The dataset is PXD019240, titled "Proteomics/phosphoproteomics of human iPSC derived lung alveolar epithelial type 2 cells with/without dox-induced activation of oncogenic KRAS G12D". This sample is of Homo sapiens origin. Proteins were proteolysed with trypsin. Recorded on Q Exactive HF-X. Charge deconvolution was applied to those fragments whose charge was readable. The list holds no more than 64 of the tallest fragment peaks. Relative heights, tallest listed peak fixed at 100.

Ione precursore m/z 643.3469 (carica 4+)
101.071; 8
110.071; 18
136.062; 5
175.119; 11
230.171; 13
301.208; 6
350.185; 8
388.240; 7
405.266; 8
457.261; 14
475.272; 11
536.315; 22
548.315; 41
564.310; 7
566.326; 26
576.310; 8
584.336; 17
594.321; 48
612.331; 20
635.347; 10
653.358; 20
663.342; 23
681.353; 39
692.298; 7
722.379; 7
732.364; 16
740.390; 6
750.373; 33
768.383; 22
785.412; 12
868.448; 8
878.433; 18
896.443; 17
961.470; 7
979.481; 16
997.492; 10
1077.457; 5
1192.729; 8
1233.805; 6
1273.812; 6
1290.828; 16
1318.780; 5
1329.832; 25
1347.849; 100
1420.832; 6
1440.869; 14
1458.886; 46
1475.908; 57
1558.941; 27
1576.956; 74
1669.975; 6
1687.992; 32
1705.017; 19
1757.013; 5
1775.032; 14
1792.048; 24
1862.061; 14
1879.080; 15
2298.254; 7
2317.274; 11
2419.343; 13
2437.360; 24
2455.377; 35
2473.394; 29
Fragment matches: y(1) +R = 175.12, y(7) = 1233.81, y(8) +G = 1290.83, y(9) +G = 1347.85, y(10) +Q = 1475.91, y(11) +T = 1576.96, y(12) +Q = 1705.02, b(1) +(+229.16)-A = 301.21, b(2) +S = 388.24, b(3) +S = 475.27, b(4) +H = 612.33, b(5)++ +S = 350.19, y(8)-NH3 = 1273.81, y(9)-H2O = 1329.83, y(10)-NH3 = 1458.89, y(11)-H2O = 1558.94, y(12)-NH3 = 1687.99, b(3)-H2O = 457.26, b(4)-H2O = 594.32, b(5)-H2O = 681.35, b(6)-H3PO4 = 768.38, b(7)-H3PO4 = 896.44, b(8)-H3PO4 = 997.49, b(8)-H2O = 1077.46, a(4) = 584.34, immonium Q = 101.07, immonium H = 110.07, intact tag = 230.17
Assignment: (+229.16)-ASSHSS(+79.97)QTQGGGSVTK(+229.16)K(+229.16)R 65% or (+229.16)-ASSHS(+79.97)SQTQGGGSVTK(+229.16)K(+229.16)R 15% or (+229.16)-ASS(+79.97)HSSQTQGGGSVTK(+229.16)K(+229.16)R 10%
The site of the modification is ambiguous.